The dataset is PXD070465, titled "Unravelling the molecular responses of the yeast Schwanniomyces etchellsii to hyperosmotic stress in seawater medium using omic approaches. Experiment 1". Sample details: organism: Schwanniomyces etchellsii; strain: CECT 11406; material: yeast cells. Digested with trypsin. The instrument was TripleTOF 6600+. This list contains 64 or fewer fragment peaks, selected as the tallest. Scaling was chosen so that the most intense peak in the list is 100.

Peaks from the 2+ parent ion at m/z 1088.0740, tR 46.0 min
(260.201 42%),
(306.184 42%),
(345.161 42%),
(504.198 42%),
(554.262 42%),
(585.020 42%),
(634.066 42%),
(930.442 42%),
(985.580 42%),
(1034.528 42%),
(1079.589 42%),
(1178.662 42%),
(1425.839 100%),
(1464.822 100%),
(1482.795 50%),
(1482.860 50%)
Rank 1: EISDFTGTPIEEIEQLIIK (prob. 60%); alternatively anything else (prob. 40%)
Precursor neutral mass: 2174.133 Da
Peaks accounted for: 260.20 y2, 985.58 y8, 1425.84 y12, 1464.82 y13-H2O, 1482.86 y13